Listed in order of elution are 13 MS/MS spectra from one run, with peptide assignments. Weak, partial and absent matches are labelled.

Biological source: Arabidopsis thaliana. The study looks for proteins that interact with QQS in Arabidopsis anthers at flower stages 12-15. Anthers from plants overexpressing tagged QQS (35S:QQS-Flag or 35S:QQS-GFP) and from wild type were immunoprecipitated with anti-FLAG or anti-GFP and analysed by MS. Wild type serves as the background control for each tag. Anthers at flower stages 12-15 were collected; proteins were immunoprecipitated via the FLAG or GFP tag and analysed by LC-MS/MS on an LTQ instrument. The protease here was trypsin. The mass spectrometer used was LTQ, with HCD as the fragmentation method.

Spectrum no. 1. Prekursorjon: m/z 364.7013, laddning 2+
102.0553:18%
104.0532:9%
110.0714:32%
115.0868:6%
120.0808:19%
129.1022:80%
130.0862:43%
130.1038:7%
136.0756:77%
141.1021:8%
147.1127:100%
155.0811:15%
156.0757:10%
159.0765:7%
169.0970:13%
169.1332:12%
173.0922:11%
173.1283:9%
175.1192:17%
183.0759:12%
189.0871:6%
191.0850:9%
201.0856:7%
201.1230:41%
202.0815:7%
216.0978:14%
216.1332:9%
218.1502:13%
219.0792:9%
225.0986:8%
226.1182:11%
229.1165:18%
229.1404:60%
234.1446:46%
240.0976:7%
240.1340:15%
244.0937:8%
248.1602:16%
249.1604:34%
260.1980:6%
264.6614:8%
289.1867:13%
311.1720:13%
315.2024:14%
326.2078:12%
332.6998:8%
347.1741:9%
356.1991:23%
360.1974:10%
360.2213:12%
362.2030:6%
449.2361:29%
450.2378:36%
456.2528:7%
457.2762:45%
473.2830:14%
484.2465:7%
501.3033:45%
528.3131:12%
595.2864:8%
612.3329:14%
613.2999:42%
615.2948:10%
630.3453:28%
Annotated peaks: 147.1127 = y1 | 218.1502 = y2 | 289.1867 = y3 | 360.2213 = y4 | 457.2762 = y5 | 229.1404 = y5^2 | 528.3131 = y6 | 264.6614 = y6^2 | 201.0856 = b2 | 129.1022 = y1-18 | 130.0862 = y1-17 | 201.1230 = y2-17 | 183.0759 = b2-18 | 102.0553 = a1 | 173.0922 = a2 | 240.1340 = internal-AAP | 311.1720 = internal-AAPA | 130.1038 = y1-18 13C
Top hit: EAAPAAAK [99%]
Modified residues: none | Formula: C31H53N9O11 | Precursor error: +2.2 ppm | Cleavages seen: 6 of 7 | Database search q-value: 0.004 | Observed mass: 727.388 Da | Order not shown by the fragments: E1-A2

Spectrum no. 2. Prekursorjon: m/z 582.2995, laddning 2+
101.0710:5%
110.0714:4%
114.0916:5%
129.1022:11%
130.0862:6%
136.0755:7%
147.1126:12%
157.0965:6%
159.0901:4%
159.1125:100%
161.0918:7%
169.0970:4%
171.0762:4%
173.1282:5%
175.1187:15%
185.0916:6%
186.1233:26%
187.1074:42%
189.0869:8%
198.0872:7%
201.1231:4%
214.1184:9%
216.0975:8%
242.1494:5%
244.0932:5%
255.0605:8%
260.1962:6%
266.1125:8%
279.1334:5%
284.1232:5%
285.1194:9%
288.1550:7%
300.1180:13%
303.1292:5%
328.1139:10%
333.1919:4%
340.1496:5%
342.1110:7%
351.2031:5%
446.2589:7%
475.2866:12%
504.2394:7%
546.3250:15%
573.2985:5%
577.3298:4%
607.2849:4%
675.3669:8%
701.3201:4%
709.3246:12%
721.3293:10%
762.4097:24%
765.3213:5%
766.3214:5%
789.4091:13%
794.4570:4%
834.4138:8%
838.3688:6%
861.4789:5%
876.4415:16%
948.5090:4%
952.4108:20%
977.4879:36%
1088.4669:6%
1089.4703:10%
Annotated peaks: 147.1126 = y1 | 260.1962 = y2 | 475.2866 = y4 | 546.3250 = y5 | 675.3669 = y6 | 789.4091 = y7 | 876.4415 = y8 | 977.4879 = y9 | 187.1074 = b2 | 288.1550 = b3 | 129.1022 = y1-18 | 130.0862 = y1-17 | 169.0970 = b2-18 | 159.1125 = a2 | 573.2985 = precursor-18^2 | 161.0918 = internal-TS-28 | 171.0762 = internal-TS-18 | 173.1282 = internal-VT-28 | 189.0869 = internal-TS | 198.0872 = internal-SQ-18 | 201.1231 = internal-VT | 216.0975 = internal-SQ | 242.1494 = internal-QL | 244.0932 = internal-NE | 285.1194 = internal-TSN-18 | 303.1292 = internal-TSN | 101.0710 = immonium Q
Top hit: SVTSNEASQLK [99%]
Modified residues: none | Formula: C47H82N14O20 | Precursor error: +1.3 ppm | Cleavages seen: 8 of 10 | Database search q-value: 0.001 | Observed mass: 1162.584 Da | Order not shown by the fragments: S1-V2, S8-Q9

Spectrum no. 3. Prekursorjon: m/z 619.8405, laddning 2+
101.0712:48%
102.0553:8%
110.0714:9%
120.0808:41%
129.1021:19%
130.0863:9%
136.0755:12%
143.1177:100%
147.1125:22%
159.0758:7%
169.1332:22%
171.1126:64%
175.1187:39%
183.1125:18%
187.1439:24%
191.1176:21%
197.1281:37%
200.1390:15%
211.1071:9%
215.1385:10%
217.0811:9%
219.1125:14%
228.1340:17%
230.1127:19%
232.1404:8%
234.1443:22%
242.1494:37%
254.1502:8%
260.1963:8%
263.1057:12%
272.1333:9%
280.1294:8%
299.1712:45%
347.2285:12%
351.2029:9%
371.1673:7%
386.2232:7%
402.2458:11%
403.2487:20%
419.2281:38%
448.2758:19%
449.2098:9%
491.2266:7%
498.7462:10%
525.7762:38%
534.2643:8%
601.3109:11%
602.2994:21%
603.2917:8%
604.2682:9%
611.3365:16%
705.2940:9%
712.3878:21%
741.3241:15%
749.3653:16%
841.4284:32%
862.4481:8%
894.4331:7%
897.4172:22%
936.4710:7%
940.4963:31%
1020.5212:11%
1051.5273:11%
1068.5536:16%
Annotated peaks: 147.1125 = y1 | 234.1443 = y2 | 347.2285 = y3 | 448.2758 = y4 | 611.3365 = y5 | 712.3878 = y6 | 841.4284 = y7 | 940.4963 = y8 | 1068.5536 = y9 | 171.1126 = b2 | 299.1712 = b3 | 129.1021 = y1-18 | 130.0863 = y1-17 | 1051.5273 = y9-17 | 525.7762 = y9-18^2 | 143.1177 = a2 | 101.0712 = immonium Q | 102.0553 = immonium E | 136.0755 = immonium Y
Top hit: AVQVETYTLSK [90%]
Modified residues: none | Formula: C55H91N13O19 | Precursor error: +8.9 ppm | Cleavages seen: 9 of 10 | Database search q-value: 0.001 | Observed mass: 1237.666 Da | Order not shown by the fragments: A1-V2

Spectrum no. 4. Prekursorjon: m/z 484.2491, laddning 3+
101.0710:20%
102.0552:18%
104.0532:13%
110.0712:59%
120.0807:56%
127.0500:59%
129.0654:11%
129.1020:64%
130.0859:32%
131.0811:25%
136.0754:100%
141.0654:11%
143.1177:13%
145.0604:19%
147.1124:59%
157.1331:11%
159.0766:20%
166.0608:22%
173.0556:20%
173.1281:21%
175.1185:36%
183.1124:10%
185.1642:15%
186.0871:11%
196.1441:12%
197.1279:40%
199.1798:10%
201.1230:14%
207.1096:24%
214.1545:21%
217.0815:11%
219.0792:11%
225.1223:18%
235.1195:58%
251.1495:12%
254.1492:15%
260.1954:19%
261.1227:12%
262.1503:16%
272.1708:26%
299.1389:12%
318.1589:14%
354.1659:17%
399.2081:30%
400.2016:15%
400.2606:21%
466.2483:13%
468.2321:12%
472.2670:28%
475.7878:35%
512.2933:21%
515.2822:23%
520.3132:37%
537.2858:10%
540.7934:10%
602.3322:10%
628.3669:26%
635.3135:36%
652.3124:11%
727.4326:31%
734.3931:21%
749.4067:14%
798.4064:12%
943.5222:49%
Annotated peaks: 147.1124 = y1 | 749.4067 = y7 | 943.5222 = y9 | 472.2670 = y9^2 | 540.7934 = y10^2 | 159.0766 = b2 | 129.1020 = y1-18 | 130.0859 = y1-17 | 141.0654 = b2-18 | 131.0811 = a2 | 110.0712 = immonium H | 120.0807 = immonium F
Top hit: ASDPHPPAAVFVDK [75%]
Observed mass: 1449.725 Da

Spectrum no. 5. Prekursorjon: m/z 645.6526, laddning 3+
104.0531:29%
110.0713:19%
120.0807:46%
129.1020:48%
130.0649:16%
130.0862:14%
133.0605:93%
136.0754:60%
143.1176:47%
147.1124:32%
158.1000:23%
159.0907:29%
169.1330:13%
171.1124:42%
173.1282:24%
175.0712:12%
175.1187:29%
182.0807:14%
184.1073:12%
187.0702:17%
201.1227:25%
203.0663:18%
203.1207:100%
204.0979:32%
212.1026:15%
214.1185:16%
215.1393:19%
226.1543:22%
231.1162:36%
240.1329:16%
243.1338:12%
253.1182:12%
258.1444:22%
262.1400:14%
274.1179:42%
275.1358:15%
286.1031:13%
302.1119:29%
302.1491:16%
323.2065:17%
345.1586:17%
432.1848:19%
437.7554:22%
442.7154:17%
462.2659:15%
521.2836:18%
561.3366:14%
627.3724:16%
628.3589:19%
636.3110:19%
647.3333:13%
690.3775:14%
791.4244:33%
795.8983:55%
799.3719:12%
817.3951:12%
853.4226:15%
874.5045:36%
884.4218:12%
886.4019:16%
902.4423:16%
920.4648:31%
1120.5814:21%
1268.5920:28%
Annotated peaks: 175.1187 = y1 | 521.2836 = y4 | 636.3110 = y5 | 799.3719 = y6 | 886.4019 = y7 | 1268.5920 = y11 | 795.8983 = y14^2 | 231.1162 = b2 | 345.1586 = b3 | 203.1207 = a2 | 323.2065 = internal-PPK | 104.0531 = immonium M | 120.0807 = immonium F | 136.0754 = immonium Y
Top hit: MVNPPKPGDISYDQFAR [99%]
Modified residues: none | Formula: C86H131N23O26S | Precursor error: +0.2 ppm | Cleavages seen: 8 of 16 | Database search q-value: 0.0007 | Source protein: Glutamate--glyoxylate aminotransferase 1 (GGAT1, Q9LR30) | Observed mass: 1933.936 Da | Order not shown by the fragments: M1-V2, P4-K6, P7-I10, Q14-A16

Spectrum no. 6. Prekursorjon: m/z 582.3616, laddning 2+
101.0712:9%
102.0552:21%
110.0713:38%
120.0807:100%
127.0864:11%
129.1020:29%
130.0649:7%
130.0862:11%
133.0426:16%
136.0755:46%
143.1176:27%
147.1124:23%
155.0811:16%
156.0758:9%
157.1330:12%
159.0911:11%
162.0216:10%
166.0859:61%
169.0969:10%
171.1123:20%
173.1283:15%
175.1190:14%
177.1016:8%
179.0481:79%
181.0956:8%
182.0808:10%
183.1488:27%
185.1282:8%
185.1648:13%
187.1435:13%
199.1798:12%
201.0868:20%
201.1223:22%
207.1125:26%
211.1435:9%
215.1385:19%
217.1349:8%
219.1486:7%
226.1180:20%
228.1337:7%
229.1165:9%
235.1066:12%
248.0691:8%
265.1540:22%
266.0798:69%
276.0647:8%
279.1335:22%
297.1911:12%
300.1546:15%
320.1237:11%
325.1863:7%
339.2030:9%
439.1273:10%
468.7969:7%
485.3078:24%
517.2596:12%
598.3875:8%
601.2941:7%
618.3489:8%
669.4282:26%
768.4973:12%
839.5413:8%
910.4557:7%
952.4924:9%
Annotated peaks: 147.1124 = y1 | 485.3078 = y5 | 598.3875 = y6 | 669.4282 = y7 | 768.4973 = y8 | 839.5413 = y9 | 468.7969 = y10^2 | 171.1123 = b2 | 228.1337 = b3 | 325.1863 = b4 | 129.1020 = y1-18 | 130.0862 = y1-17 | 143.1176 = a2 | 297.1911 = a4
Top hit: GIGPAVAIPAAVK [99%]
Modified residues: none | Formula: C54H94N14O14 | Precursor error: +1.1 ppm | Cleavages seen: 8 of 12 | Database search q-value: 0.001 | Source protein: 3-ketoacyl-CoA thiolase 2, peroxisomal (PED1, Q56WD9) | Observed mass: 1162.709 Da | Order not shown by the fragments: G1-I2, P9-V12

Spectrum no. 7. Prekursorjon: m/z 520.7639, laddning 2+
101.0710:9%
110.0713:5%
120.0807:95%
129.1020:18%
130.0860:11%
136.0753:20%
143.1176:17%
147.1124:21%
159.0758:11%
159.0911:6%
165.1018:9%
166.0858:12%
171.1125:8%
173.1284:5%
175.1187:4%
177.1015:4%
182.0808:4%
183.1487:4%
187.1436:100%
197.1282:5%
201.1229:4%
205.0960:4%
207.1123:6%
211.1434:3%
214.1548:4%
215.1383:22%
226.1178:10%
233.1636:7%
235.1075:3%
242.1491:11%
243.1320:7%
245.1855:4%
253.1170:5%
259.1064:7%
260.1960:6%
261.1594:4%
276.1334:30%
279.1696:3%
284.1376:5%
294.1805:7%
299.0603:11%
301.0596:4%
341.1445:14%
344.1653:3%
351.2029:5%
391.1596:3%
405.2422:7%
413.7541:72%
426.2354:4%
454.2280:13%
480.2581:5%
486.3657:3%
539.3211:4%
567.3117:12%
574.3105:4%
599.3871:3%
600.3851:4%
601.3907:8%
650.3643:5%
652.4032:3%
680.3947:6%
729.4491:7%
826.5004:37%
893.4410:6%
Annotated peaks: 147.1124 = y1 | 294.1805 = y2 | 480.2581 = y3 | 650.3643 = y5 | 893.4410 = y7 | 205.0960 = b2 | 391.1596 = b3 | 129.1020 = y1-18 | 130.0860 = y1-17 | 177.1015 = a2 | 120.0807 = immonium F | 159.0911 = immonium W
Top hit: FGE[+57.0215]AVWFK [75%]
Observed mass: 1039.513 Da

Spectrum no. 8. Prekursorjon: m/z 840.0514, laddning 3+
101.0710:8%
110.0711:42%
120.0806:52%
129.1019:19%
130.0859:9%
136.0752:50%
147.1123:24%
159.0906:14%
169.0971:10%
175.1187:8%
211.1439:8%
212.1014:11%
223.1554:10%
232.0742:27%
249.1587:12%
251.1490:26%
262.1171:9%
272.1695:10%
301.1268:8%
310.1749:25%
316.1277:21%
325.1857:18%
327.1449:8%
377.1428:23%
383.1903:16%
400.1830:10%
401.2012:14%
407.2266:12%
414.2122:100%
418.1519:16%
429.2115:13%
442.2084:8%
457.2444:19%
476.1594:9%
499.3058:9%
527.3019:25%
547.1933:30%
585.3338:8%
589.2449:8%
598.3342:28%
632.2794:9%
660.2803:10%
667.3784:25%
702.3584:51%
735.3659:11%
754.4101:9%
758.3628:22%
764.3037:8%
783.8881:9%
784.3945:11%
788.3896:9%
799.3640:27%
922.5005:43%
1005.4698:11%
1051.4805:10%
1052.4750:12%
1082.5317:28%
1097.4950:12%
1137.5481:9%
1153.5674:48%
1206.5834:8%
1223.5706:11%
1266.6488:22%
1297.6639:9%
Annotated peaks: 147.1123 = y1 | 310.1749 = y2 | 407.2266 = y3 | 1005.4698 = y8 | 262.1171 = b2 | 377.1428 = b3 | 129.1019 = y1-18 | 130.0859 = y1-17 | 101.0710 = immonium Q | 110.0711 = immonium H | 120.0806 = immonium F | 136.0752 = immonium Y
Top hit: FNDINMANGNGYTVFDAQHPYK at M+2 [45%] or FNDINMANGN[+0.9840]GYTVFDAQHPYK at M+1 [30%]
Either deamidation, or the instrument picked a heavier isotope.
Observed mass: 2517.132 Da (M+2 peak)

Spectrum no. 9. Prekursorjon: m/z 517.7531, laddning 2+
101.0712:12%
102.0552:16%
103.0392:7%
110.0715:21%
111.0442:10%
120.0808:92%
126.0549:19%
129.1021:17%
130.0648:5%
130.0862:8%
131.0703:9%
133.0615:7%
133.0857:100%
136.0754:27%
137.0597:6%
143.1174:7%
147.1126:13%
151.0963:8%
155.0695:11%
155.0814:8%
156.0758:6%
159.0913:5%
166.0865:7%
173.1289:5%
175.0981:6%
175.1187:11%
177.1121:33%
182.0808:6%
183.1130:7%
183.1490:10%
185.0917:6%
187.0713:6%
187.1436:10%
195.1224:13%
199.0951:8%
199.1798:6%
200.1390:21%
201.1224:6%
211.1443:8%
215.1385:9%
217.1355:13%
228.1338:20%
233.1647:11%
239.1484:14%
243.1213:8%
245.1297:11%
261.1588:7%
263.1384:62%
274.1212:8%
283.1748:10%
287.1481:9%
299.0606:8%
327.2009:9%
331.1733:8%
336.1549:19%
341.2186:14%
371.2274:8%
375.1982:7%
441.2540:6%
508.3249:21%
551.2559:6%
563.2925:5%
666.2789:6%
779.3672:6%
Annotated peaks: 166.0865 = y1 | 263.1384 = y2 | 228.1338 = b2 | 341.2186 = b3 | 245.1297 = y2-18 | 200.1390 = a2 | 120.0808 = immonium F
Top hit: NLLC[+57.0215]PSSPF [40%]
Observed mass: 1033.492 Da

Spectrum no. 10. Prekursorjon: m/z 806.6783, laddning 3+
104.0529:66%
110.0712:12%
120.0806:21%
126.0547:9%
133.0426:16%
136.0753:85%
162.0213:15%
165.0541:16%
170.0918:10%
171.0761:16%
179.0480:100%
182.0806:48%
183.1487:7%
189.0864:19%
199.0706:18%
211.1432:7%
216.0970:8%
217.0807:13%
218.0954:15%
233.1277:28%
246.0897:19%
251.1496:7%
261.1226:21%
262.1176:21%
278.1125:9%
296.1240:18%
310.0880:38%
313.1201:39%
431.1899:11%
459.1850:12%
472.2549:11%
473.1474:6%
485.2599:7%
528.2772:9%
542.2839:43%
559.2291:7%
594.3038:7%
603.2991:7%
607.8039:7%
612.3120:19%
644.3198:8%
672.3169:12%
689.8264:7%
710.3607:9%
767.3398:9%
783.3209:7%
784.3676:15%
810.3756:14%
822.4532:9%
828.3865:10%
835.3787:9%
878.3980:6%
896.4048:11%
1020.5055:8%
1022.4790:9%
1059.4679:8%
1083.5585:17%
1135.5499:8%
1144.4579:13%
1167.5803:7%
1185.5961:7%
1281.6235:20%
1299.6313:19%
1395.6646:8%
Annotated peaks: 179.0480 = y1 | 310.0880 = y2 | 473.1474 = y3 | 1144.4579 = y9 | 251.1496 = b2 | 783.3209 = b7 | 896.4048 = b8 | 1059.4679 = b9 | 296.1240 = b5-18^2 | 878.3980 = b8-18 | 559.2291 = internal-PPC[+57.0215]FG | 672.3169 = internal-PPC[+57.0215]FGI | 104.0529 = immonium M | 110.0712 = immonium H | 120.0806 = immonium F | 133.0426 = immonium C(cam) | 136.0753 = immonium Y
Top hit: IHDENSSLYNTPPC[+57.0215]FGIYMC[+57.0215] [90%]
Modified residues: carbamidomethylation on C14 and carbamidomethylation on C20 | Formula: C105H152N26O34S3 | Precursor error: +0.2 ppm | Cleavages seen: 8 of 19 | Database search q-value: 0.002 | Observed mass: 2417.013 Da | Order not shown by the fragments: I1-H2, D3-S7, N10-T11, P12-I17

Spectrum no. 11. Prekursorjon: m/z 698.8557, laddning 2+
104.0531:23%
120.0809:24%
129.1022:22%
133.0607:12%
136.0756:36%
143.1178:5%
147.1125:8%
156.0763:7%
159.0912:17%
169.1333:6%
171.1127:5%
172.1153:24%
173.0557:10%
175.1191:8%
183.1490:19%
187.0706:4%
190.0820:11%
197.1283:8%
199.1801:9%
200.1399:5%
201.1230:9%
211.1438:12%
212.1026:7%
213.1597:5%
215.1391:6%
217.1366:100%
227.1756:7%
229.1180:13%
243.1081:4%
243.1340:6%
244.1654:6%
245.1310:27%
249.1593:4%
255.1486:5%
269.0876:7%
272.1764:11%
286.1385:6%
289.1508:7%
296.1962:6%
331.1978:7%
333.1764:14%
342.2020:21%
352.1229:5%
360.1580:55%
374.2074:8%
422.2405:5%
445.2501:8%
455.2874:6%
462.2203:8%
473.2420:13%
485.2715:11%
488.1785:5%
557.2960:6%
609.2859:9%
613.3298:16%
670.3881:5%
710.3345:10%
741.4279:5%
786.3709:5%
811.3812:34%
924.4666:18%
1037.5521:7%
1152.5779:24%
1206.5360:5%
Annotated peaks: 147.1125 = y1 | 333.1764 = y3 | 462.2203 = y4 | 609.2859 = y5 | 710.3345 = y6 | 811.3812 = y7 | 924.4666 = y8 | 1037.5521 = y9 | 1152.5779 = y10 | 245.1310 = b2 | 360.1580 = b3 | 473.2420 = b4 | 129.1022 = y1-18 | 217.1366 = a2 | 445.2501 = a4 | 187.0706 = internal-EG | 197.1283 = internal-IT-18 | 199.1801 = internal-LI-28 | 201.1230 = internal-ID-28 | 215.1391 = internal-IT | 227.1756 = internal-LI | 229.1180 = internal-ID | 342.2020 = internal-IDL | 455.2874 = internal-IDLI | 104.0531 = immonium M | 120.0809 = immonium F
Top hit: MIDLITTFEGEK [99%]
Modified residues: none | Formula: C62H101N13O21S | Precursor error: +0.9 ppm | Cleavages seen: 9 of 11 | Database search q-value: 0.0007 | Observed mass: 1395.697 Da | Order not shown by the fragments: M1-I2, G10-E11

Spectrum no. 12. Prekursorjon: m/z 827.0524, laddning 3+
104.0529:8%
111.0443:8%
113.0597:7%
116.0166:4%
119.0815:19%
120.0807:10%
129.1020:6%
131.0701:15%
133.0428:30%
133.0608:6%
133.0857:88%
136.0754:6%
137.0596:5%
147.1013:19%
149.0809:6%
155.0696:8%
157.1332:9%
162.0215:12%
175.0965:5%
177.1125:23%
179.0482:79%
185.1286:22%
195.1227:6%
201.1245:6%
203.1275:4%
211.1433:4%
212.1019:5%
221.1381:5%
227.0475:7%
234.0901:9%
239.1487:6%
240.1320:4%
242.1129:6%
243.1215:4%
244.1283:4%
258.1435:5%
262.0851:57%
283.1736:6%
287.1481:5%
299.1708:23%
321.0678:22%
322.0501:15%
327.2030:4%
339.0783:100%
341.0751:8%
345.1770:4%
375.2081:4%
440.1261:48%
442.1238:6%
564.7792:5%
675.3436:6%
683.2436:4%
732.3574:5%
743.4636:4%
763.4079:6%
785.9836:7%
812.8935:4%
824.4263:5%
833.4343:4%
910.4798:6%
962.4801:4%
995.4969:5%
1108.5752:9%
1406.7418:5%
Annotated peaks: 179.0482 = y1 | 339.0783 = y2 | 440.1261 = y3 | 683.2436 = y6 | 185.1286 = b2 | 299.1708 = b3 | 1406.7418 = b13 | 833.4343 = b16^2 | 321.0678 = y2-18 | 824.4263 = b16-18^2 | 157.1332 = a2 | 240.1320 = internal-GVT-18 | 244.1283 = internal-SGV | 258.1435 = internal-GVT | 345.1770 = internal-SGVT | 104.0529 = immonium M | 120.0807 = immonium F | 133.0428 = immonium C(cam)
Top hit: LANPTFGDLNHLISATMSGVTC[+57.0215]C[+57.0215] [90%]
Modified residues: carbamidomethylation on C22 and carbamidomethylation on C23 | Formula: C104H167N29O35S3 | Precursor error: +0.5 ppm | Cleavages seen: 8 of 22 | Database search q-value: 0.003 | Observed mass: 2478.135 Da | Order not shown by the fragments: L1-A2, P4-I13, S14-T16, S18-V20

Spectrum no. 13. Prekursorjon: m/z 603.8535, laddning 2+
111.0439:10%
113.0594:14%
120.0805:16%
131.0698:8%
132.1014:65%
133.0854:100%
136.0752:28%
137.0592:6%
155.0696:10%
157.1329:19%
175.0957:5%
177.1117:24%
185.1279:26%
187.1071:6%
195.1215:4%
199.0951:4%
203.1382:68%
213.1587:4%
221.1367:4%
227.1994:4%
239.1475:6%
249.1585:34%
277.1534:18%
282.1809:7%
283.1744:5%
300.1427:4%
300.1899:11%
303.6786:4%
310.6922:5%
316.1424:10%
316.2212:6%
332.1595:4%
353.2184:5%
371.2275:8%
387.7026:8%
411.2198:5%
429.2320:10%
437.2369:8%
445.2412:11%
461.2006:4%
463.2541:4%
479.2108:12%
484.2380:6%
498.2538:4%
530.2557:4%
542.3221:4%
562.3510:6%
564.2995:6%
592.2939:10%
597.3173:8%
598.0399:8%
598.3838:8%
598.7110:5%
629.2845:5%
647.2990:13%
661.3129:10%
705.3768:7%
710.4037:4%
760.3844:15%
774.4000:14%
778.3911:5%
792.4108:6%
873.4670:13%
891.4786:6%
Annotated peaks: 132.1014 = y1 | 203.1382 = y2 | 316.2212 = y3 | 277.1534 = b2 | 479.2108 = b4 | 592.2939 = b5 | 705.3768 = b6 | 792.4108 = b7 | 891.4786 = b8 | 185.1279 = y2-18 | 461.2006 = b4-18 | 774.4000 = b7-18 | 873.4670 = b8-18 | 249.1585 = a2 | 564.2995 = a5 | 282.1809 = internal-LSV-18 | 300.1899 = internal-LSV | 371.2275 = internal-SVLA | 429.2320 = internal-LSDI | 136.0752 = immonium Y
Top hit: YLSDILSVLAL [95%]
Modified residues: none | Formula: C57H95N11O17 | Precursor error: +1.4 ppm | Cleavages seen: 8 of 10 | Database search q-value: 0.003 | Observed mass: 1205.692 Da | Order not shown by the fragments: Y1-L2, S3-D4